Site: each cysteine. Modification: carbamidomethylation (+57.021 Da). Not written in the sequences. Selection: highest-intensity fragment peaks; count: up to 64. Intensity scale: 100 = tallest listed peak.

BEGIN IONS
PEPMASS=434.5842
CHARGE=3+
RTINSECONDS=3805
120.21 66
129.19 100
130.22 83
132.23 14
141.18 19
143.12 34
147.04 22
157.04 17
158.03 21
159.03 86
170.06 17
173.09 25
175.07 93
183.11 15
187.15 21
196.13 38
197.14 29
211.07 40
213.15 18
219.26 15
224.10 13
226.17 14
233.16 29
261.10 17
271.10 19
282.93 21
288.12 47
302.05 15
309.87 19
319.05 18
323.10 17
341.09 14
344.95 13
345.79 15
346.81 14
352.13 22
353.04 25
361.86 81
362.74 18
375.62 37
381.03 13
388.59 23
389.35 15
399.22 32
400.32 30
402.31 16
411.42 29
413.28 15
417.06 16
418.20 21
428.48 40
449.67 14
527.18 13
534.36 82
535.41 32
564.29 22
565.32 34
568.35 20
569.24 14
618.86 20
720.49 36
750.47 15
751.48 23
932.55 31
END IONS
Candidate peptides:
* QIKPDWVFLR, 99%
Modifications: none
Matched intensity: 28%
Precursor neutral mass: 1300.731 Da
Residues whose order the peaks leave open: Q1-K3, P4-D5, V7-F8
Peak labels: 120.21 immonium F | 159.03 immonium W | 175.07 y1+ | 288.12 y2+ | 418.20 y6++ or y3-NH3+ | 534.36 y4+ | 535.41 y4+ iso1 | 564.29 b9++ or b5-H2O+ | 720.49 y5+ | 932.55 y7+

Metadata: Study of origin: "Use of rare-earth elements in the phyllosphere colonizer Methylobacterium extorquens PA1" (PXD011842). Derived from Methylorubrum extorquens PA1. Recorded for this sample: strain: PA1; material: bacterial cells. Protein cleavage by trypsin. Instrument: Orbitrap Fusion; fragmentation: HCD. The fragment scans are low resolution (about ±0.5 m/z).